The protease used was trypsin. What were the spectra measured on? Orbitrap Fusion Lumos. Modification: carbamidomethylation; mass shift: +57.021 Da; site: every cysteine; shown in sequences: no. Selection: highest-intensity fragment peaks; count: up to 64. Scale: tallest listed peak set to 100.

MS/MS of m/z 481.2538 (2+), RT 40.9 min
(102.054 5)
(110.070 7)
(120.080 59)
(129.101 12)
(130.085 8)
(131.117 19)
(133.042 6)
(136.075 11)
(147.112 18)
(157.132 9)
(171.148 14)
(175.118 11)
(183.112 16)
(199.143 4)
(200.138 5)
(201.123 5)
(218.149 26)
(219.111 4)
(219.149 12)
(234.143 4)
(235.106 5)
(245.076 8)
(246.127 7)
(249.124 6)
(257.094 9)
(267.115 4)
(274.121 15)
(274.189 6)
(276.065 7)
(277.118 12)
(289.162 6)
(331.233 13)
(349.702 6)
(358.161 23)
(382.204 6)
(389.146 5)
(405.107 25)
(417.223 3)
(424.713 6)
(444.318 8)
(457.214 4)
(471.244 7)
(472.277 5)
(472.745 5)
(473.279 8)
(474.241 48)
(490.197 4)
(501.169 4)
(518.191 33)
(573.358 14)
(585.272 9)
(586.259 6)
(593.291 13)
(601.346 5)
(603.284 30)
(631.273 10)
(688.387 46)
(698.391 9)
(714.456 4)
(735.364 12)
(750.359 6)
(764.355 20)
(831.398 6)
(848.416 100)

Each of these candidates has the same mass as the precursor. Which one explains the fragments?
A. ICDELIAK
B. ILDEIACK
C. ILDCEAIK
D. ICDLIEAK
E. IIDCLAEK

Candidate A: ICDELIAK.

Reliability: firm
Peak identities: imm(E) = 102.054; y1-H2O = 129.101; y1-NH3 = 130.085; imm(C(cam)) = 133.042; y1 = 147.112; y2-H2O = 200.138; y2-NH3 = 201.123; y2 = 218.149; a2 = 246.127; b2 = 274.121; y3 = 331.233; internal DEL = 358.161; b3 = 389.146; internal CDE = 405.107; y7++ = 424.713; y4 = 444.318; internal DELI = 471.244; precursor-NH3++ = 472.745; a4 = 490.197; b4 = 518.191; y5 = 573.358; b5 = 631.273; y6 = 688.387; y7-NH3 = 831.398; y7 = 848.416